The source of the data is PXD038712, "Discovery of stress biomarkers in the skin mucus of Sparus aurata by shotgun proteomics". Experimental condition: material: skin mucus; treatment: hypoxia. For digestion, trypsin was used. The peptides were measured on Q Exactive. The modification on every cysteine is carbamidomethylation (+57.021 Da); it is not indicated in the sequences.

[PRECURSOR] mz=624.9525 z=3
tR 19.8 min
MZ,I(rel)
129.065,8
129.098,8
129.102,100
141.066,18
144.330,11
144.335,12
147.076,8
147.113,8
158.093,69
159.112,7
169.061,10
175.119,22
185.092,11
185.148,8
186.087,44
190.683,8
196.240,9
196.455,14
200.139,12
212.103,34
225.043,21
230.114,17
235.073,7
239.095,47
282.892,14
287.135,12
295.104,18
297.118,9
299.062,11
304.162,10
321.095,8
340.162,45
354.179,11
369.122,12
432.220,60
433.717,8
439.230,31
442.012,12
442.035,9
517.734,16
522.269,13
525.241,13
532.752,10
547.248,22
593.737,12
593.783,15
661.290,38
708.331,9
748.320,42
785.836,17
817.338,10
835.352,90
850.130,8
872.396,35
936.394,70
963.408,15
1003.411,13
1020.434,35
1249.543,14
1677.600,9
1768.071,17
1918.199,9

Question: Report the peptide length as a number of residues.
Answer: It contains 18 residues.

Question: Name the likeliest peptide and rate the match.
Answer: NAPNQVTQGQSSNDGAER - 0.99

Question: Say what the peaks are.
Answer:
175.119  y1 +R
304.162  y2 +E
432.220  y4 +GA
547.248  y5 +D
661.290  y6 +N
748.320  y7 +S
835.352  y8 +S
963.408  y9 +Q
1020.434  y10 +G
1249.543  y12 +TQ
186.087  b2 +NA
525.241  b5 +PNQ
287.135  y2-NH3
817.338  y8-H2O
1003.411  y10-NH3
169.061  b2-NH3
708.331  b7-NH3
158.093  a2
129.065  internal-GA
212.103  internal-PN
230.114  internal-TQ
340.162  internal-PNQ
439.230  internal-PNQV

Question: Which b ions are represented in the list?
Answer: b2 and b5.